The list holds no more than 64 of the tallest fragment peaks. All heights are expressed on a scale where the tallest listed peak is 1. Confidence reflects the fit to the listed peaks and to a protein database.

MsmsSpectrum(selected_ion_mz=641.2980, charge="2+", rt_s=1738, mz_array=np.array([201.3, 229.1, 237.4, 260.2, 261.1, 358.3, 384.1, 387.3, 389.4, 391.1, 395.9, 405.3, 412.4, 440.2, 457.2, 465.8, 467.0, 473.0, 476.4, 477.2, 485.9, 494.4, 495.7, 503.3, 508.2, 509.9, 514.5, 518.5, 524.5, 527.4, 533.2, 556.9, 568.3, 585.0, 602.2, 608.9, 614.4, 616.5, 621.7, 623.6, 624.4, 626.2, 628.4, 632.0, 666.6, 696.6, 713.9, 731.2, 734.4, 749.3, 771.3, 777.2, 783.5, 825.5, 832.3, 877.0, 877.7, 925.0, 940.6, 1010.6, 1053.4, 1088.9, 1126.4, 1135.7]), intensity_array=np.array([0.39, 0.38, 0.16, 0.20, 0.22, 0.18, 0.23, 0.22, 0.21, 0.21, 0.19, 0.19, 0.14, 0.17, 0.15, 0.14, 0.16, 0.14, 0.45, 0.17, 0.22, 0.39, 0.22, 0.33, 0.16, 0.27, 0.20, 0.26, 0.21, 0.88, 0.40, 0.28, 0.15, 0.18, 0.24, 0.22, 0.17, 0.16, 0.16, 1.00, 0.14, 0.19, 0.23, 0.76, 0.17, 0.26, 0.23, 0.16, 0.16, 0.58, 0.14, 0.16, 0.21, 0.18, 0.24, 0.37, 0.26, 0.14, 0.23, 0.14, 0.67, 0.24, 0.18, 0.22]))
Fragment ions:
| m/z | ion |
|---|---|
| 405.3 | y_3 +EEK |
| 533.2 | y_4 +Q |
| 1053.4 | y_8 |
| 527.4 | y_8^2 |
| 229.1 | b_2 +DI |
| 457.2 | b_4 +LD |
| 749.3 | b_6 +EY |
| 568.3 | b_5-H2O |
| 731.2 | b_6-H2O |
| 201.3 | a_2 |
| 632.0 | parent-H2O^2 |
Putative IDs: {"DILDEYQEEK": "99%"}
Elemental formula: C55H84N12O23; Explained intensity: 28%; Bonds covered: 4 of 9; Protein: DUF1836 domain-containing protein (CLNEO_11690, A0A136WF74); Residues: 155-164; Neutral mass: 1280.581 Da

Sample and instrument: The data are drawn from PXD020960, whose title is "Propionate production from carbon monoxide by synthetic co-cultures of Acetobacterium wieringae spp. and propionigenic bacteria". Species listed for the study: Acetobacterium wieringae and Anaerotignum neopropionicum DSM 3847. Conditions of this sample: strain: Acetobacterium wieringae strain JM + Anaerotignum neopropionicum DSM 3847; material: cell pellet; treatment: carbon monoxide with 20 mM acetate; medium: basal medium with 1 mM formate, 0.1 g/L yeast extract, 20 mM acetate, CO/N2/CO2 (50:30:20) headspace; time: day 15; extract: SDS lysate, in-gel trypsin digest; fraction: gel slice 3. The digest was prepared with trypsin. These are CID spectra acquired on LTQ Orbitrap. Fragment masses are of low resolution, good to about 0.5 m/z.